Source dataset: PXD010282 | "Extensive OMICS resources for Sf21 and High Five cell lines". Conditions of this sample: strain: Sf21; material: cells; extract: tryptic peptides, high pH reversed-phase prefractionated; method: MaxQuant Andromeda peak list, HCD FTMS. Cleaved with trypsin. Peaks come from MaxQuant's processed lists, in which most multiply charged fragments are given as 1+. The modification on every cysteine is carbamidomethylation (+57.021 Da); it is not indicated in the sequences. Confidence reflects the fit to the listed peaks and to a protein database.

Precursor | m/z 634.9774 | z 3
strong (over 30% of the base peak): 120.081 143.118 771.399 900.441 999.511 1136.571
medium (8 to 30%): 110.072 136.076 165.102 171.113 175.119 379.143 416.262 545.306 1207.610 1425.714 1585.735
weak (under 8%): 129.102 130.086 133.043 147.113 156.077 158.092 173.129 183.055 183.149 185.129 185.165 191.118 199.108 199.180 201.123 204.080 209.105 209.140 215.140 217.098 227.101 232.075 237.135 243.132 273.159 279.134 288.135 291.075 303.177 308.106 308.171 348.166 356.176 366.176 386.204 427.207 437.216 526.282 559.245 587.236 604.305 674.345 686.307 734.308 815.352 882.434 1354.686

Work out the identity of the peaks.
175.119 y1 +R, 303.177 y3 +GA, 416.262 y4 +L, 545.306 y5 +E, 273.159 y5++, 674.345 y6 +E, 771.399 y7 +P, 386.204 y7++, 900.441 y8 +E, 999.511 y9 +V, 1136.571 y10 +H, 1207.610 y11 +A, 604.305 y11++, 1354.686 y12 +F, 1425.714 y13 +A, 1585.735 y14 +C, 171.113 b2 +GL, 158.092 y1-NH3, 882.434 y8-H2O, 143.118 a2, 199.108 internal EP-CO, 204.080 internal CA-CO, 209.105 internal AH, 209.140 internal HV-CO, 215.140 internal EL-CO, 227.101 internal EP, 232.075 internal CA, 237.135 internal HV, 243.132 internal EL, 308.106 internal FC, 308.171 internal AHV, 348.166 internal HVE-H2O, 366.176 internal HVE, 379.143 internal FCA, 427.207 internal AFAH, 437.216 internal AHVE, 110.072 imm(H), 120.081 imm(F), 133.043 imm(C(cam))

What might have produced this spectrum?
1. GLFCAFAHVEPEELGAR	very high

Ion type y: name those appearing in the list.
y1, y3, y4, y5, y6, y7, y8, y9, y10, y11, y12, y13 and y14.

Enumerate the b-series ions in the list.
b2.

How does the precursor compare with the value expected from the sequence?
The error is +0.5 ppm relative to the theoretical m/z of 634.9771.

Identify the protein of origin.
RING finger protein unkempt isoform X1 (LOC118264140, A0A9R0CXD1, Spodoptera frugiperda), residues 297 to 313 (not unique: other genes encoding it, 1).